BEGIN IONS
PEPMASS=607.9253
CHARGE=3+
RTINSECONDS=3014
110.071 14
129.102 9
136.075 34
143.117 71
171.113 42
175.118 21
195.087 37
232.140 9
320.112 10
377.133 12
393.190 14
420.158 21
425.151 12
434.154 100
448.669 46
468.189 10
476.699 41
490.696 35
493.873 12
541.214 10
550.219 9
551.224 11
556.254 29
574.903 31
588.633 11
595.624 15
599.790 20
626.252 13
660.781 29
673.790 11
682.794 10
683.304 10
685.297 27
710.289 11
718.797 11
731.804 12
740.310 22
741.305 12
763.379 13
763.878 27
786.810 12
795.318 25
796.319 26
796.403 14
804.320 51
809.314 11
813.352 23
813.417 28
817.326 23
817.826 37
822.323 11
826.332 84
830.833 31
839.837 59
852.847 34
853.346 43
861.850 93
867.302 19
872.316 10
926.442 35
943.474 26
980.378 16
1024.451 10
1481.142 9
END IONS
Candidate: VAGDDLTADIQEYMSR + a calcium ion in place of two protons (+37.947 Da) (site open)
Certainty: very likely
Organism: Prevotella intermedia | Observed mass: 1820.754 Da
Matched peaks: 136.075 [immonium Y], 143.117 [a2], 171.113 [b2], 175.118 [y1], 393.190 [y3], 551.224 [y14+++], 556.254 [y4], 574.903 [y15+++], 626.252 [y10++], 673.790 [y11-H2O++], 682.794 [y11++], 685.297 [y5], 740.310 [y12++], 813.352 [y6], 817.326 [y14-H2O++], 817.826 [y14-NH3++], 826.332 [y14++], 852.847 [y15-H2O++], 853.346 [y15-H2O++ M+1], 861.850 [y15++], 926.442 [y7]

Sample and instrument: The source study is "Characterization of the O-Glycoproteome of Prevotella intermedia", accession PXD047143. Biological source: Prevotella intermedia ATCC 25611 = DSM 20706. Conditions of this sample: strain: ATCC 25611. Digestion enzyme: trypsin. The experiment used Orbitrap Fusion Lumos as its mass spectrometer.